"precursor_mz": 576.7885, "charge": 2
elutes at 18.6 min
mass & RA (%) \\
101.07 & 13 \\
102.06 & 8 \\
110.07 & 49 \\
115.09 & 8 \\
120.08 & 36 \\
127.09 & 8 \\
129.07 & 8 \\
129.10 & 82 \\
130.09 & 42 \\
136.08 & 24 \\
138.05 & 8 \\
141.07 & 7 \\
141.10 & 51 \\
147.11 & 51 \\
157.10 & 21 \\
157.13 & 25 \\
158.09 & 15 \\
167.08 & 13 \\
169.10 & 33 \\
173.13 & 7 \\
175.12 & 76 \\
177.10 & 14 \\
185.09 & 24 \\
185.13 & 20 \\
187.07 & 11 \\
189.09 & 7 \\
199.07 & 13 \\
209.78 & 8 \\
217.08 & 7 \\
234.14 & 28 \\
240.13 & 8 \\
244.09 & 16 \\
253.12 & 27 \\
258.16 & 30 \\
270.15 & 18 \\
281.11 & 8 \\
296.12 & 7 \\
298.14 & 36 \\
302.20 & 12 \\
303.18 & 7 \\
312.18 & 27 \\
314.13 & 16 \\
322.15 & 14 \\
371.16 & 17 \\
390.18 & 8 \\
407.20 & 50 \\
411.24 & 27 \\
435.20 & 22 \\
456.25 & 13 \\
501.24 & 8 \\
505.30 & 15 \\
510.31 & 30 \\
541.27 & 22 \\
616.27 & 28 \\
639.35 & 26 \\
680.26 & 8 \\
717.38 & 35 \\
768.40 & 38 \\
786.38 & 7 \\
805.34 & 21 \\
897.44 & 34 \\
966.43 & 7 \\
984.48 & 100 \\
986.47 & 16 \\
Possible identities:
  APSEEEVVHR - 99%
Elemental formula: C48H77N15O18
Mass error: +4.6 ppm
Explained intensity: 38%
From protein: Small ribosomal subunit protein uS10 domain-containing protein (PTTT1_LOCUS33164, A0A8J9X5R5)
Protein positions: 12-21
Taxon: Phaeodactylum tricornutum
Precursor neutral mass: 1151.562 Da
Labelled peaks:
* 175.12 = y1 +R
* 312.18 = y2 +H
* 411.24 = y3 +V
* 510.31 = y4 +V
* 639.35 = y5 +E
* 768.40 = y6 +E
* 897.44 = y7 +E
* 984.48 = y8 +S
* 541.27 = y9++ +P
* 169.10 = b2 +AP
* 158.09 = y1-NH3
* 141.10 = a2
* 296.12 = int(PSE-H2O)
* 314.13 = int(PSE)
* 102.06 = immonium E
* 110.07 = immonium H

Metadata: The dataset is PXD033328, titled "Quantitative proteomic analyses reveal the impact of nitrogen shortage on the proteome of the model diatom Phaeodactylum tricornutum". Origin (species): Phaeodactylum tricornutum. Sample conditions: strain: Pt1 CCMP2561; material: cells; time: 7 days. Proteolysis: trypsin. Tandem mass spectra were obtained on Q Exactive HF by means of HCD fragmentation.